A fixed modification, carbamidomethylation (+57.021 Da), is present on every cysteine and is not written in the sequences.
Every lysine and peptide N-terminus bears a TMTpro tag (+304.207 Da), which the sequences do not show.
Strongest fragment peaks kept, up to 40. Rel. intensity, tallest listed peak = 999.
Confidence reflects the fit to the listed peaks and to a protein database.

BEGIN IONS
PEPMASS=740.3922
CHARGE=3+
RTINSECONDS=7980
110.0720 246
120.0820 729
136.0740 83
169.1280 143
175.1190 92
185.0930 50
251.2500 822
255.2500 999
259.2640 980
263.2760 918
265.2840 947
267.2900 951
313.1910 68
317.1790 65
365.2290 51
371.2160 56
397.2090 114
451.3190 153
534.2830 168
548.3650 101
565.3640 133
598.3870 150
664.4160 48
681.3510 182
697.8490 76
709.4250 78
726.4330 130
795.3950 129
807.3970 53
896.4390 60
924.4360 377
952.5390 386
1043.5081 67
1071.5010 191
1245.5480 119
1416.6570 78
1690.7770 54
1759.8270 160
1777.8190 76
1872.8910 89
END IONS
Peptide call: GGDFNEFPVPEQFK (near certain)
Elemental formula: C91[13C]14H153N19[15N]4O29; Theoretical neutral mass: 2218.1556 Da; Precursor error: -0.4 ppm; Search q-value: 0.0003; From protein: Adenylyl cyclase-associated protein (Cap1, G3HN88); Location: 444-457; Taxon: Cricetulus griseus; Residues the ladder does not order: G1-D3, P8-V9, P10-Q12
Peak labels:
m/z 120.0820: immonium F
m/z 451.3190: y1
m/z 534.2830: b3
m/z 598.3870: y2
m/z 681.3510: b4
m/z 709.4250: y3-17
m/z 795.3950: b5
m/z 896.4390: a6
m/z 924.4360: b6
m/z 952.5390: y5
m/z 1043.5081: a7
m/z 1071.5010: b7

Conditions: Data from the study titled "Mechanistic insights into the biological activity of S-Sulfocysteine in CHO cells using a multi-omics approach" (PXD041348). The sample originates from Cricetulus griseus. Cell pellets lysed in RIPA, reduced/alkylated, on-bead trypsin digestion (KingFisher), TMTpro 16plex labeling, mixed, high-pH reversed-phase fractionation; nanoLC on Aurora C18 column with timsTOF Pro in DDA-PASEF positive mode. Protein cleavage by trypsin. Acquired on timsTOF Pro.